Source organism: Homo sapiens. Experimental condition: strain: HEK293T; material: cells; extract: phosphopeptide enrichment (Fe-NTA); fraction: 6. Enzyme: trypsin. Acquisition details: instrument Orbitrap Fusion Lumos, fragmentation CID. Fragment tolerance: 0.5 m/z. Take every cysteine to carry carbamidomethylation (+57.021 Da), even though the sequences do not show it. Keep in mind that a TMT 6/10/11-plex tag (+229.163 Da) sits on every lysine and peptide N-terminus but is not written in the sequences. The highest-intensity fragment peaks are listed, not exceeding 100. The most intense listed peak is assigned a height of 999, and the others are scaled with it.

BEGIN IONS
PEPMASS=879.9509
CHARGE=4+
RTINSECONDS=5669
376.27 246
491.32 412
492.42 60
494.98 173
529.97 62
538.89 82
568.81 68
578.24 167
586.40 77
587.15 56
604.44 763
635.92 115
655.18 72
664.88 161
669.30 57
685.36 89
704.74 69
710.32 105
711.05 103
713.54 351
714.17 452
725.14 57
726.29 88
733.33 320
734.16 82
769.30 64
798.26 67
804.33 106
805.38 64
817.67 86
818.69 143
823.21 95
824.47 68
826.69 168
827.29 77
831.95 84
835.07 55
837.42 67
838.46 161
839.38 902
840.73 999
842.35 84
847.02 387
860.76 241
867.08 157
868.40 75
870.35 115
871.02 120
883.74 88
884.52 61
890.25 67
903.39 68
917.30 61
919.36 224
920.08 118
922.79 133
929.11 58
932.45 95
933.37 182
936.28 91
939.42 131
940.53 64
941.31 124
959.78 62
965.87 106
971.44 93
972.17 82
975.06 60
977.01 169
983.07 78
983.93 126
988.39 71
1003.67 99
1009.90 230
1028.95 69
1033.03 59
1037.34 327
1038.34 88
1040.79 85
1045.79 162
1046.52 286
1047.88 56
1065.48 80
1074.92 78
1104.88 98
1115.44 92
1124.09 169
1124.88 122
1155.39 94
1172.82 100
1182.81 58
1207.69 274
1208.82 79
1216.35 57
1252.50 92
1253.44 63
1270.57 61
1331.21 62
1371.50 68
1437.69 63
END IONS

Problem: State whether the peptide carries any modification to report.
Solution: Yes, this peptide carries phosphorylation on S23.

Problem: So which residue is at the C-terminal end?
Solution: The residue is lysine (K).

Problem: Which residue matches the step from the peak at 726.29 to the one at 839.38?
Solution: The gap comes to 113.09. The residue that fits is leucine or isoleucine (L/I), residue mass 113.08.

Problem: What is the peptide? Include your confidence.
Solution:
#1 PLQTGLPTGLTENQSGGPLGVDS[+79.9663]PSAELDK (0.90)
#2 PLQTGLPTGLTENQSGGPLGVDSPS[+79.9663]AELDK (0.05)

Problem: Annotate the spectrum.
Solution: 840.73: b14^2, 839.38: b6, 604.44: y3, 714.17: y11^2, 491.32: y2, 1037.34: b19-18^2 or b8, 733.33: y4, 1046.52: b19^2, 1207.69: b10, 376.27: y1, 494.98: y7^2, 1124.09: b21^2, 578.24: y8^2, 983.93: y17^2, 941.31: b17^2, 635.92: y9^2, 804.33: y5, 1104.88: y19^2, 1155.39: y8 or y20^2, 971.44: y7-17, 1252.50: y9-18, 685.36: y10^2, 726.29: b5, 1040.79: y18^2, 734.16: y4 13C, 1208.82: b10 13C, 586.40: y3-18, 988.39: y7, 805.38: y5 13C, 1437.69: b12, 1253.44: y9-18 13C, 1270.57: y9, 492.42: y2 13C, 1216.35: b23-98^2, 669.30: b4

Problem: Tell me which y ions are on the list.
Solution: y1, y2, y3, y4, y5, y7, y8, y9, y10, y11, y17, y18 and y19.

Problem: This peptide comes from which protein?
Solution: Polyhomeotic-like protein 1 (PHC1, P78364), residues 764 to 793.